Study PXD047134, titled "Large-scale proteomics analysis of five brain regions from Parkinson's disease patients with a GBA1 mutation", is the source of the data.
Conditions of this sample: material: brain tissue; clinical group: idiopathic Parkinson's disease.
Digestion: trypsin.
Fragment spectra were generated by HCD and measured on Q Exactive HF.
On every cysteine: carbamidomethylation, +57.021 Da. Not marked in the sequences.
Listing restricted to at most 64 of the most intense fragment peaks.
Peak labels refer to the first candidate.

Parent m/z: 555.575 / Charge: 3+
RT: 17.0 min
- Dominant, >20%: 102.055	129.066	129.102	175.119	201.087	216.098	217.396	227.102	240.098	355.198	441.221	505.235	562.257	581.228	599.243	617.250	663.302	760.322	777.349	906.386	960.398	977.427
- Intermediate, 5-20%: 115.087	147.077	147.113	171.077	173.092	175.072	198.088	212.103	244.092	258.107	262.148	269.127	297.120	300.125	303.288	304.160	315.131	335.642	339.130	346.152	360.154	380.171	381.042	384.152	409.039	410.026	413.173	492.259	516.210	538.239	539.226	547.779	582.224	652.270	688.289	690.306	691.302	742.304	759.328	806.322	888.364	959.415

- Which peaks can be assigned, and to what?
  175.119,y1 +R
304.160,y2 +E
505.235,y4 +SN
562.257,y5 +G
663.302,y6 +T
777.349,y7 +N
906.386,y8 +E
977.427,y9 +A
258.107,b2 +EQ
315.131,b3 +G
516.210,b5 +SN
617.250,b6 +T
688.289,b7 +A
759.328,b8 +A
888.364,b9 +E
760.322,y7-NH3
380.171,y7-H2O^2
959.415,y9-H2O
960.398,y9-NH3
240.098,b2-H2O
297.120,b3-H2O
384.152,b4-H2O
599.243,b6-H2O
742.304,b8-NH3
102.055,a1
173.092,int(TA)
198.088,int(NT-H2O)
201.087,int(AE)
216.098,int(NT)
244.092,int(EN)
360.154,int(GSNT)

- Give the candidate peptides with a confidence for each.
  EQGSNTAAENTGSNER (99%)

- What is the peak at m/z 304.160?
  m/z 304.160: y2, the last 2 residues (ER), charge 1+.

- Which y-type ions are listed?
  y1, y2, y4, y5, y6, y7, y8 and y9.

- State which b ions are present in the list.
  b2, b3, b5, b6, b7, b8 and b9.